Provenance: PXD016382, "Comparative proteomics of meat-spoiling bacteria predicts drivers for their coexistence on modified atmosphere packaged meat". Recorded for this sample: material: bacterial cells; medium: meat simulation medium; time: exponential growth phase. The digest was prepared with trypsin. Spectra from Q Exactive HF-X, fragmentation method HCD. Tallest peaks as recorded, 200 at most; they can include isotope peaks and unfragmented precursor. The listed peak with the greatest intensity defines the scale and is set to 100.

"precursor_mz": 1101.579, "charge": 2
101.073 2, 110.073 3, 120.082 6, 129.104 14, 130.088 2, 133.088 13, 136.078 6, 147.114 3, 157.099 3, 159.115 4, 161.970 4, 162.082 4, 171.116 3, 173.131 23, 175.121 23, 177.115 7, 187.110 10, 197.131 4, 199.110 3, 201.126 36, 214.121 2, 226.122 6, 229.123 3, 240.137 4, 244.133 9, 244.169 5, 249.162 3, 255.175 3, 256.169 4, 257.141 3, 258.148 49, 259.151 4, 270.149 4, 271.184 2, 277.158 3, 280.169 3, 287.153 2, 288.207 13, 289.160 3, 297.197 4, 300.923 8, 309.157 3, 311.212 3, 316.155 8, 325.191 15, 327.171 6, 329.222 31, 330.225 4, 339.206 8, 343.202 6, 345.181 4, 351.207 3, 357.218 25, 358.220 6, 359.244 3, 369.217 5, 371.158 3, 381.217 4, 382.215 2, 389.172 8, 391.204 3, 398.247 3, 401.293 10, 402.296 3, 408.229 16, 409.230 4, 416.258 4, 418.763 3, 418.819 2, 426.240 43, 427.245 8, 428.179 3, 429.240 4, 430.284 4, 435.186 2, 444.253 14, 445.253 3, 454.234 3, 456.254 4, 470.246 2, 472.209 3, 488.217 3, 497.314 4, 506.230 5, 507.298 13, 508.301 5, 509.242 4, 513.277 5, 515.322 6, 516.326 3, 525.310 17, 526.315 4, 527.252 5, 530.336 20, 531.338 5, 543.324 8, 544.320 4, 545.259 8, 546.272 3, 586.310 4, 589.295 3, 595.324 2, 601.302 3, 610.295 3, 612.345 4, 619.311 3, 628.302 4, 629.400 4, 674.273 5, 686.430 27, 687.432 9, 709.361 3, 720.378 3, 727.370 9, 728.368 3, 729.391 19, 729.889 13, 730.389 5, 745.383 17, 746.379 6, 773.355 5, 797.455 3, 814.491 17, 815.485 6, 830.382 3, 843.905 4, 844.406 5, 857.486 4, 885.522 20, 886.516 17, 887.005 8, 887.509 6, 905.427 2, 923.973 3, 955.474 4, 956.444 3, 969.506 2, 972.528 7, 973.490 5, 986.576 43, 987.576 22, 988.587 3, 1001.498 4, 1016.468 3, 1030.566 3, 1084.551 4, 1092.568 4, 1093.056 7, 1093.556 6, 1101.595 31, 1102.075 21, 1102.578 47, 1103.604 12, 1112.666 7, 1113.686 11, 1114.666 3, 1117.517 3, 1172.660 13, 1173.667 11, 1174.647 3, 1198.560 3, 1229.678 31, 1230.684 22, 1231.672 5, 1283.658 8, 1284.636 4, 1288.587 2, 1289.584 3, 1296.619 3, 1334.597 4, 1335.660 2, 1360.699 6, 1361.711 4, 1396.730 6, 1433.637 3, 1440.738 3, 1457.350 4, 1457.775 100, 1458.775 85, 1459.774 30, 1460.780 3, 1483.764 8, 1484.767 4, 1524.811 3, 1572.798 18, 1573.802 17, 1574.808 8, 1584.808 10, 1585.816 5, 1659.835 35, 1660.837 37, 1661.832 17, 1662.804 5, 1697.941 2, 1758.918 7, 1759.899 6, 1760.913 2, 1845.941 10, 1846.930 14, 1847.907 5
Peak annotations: 101.073 imm. Q | 129.104 internal-VG-CO | 157.099 internal-VG | 159.115 internal-VS-CO | 173.131 a(2) | 175.121 y(1) | 187.110 internal-VS | 201.126 b(2) | 226.122 internal-GVS-H2O | 229.123 internal-VE | 240.137 b(3)-H2O | 244.133 internal-GVS | 256.169 internal-VGV | 258.148 b(3) | 259.151 b(3) iso1 | 288.207 y(2) | 329.222 a(4) | 330.225 a(4) iso1 | 339.206 b(4)-H2O | 343.202 internal-VGVS | 357.218 b(4) | 358.220 b(4) iso1 | 389.172 internal-SVSD | 401.293 y(3) | 402.296 y(3) iso1 | 416.258 a(5) | 426.240 b(5)-H2O | 427.245 b(5)-H2O iso1 | 444.253 b(5) | 445.253 b(5) iso1 | 472.209 internal-PMGW | 515.322 a(6) | 516.326 a(6) iso1 | 525.310 b(6)-H2O | 526.315 b(6)-H2O iso1 | 530.336 y(4) | 531.338 y(4) iso1 | 543.324 b(6) | 612.345 b(7)-H2O | 629.400 y(5) | 686.430 y(6) | 687.432 y(6) iso1 | 727.370 b(8)-H2O | 728.368 b(8)-H2O iso1 | 729.391 y(13)^2+ | 729.889 y(13)^2+ iso1 | 730.389 y(13)^2+ iso2 | 745.383 b(8) | 746.379 b(8) iso1 | 797.455 y(7)-NH3 | 814.491 y(7) | 885.522 y(8) | 955.474 b(10)-H2O | 986.576 y(9) | 987.576 y(9) iso1 | 988.587 y(9) iso2 | 1092.568 prec-H2O^2+ | 1093.056 prec-NH3^2+ | 1093.556 prec-NH3^2+ iso1 | 1172.660 y(10) | 1173.667 y(10) iso1 | 1229.678 y(11) | 1230.684 y(11) iso1 | 1440.738 y(13)-NH3 | 1457.775 y(13) | 1458.775 y(13) iso1 | 1459.774 y(13) iso2 | 1460.780 y(13) iso3 | 1572.798 y(14) | 1573.802 y(14) iso1 | 1574.808 y(14) iso2 | 1659.835 y(15) | 1660.837 y(15) iso1 | 1661.832 y(15) iso2 | 1758.918 y(16) | 1845.941 y(17) | 1846.930 y(17) iso1
First choice: TVGVSVSDPMGWTAQGVEIIR - 99%
Elemental formula: C96H156N26O31S
Bond coverage: 18 of 20
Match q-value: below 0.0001
Observed mass: 2201.143 Da
Stretches of unproven order: T1-V2, P9-M10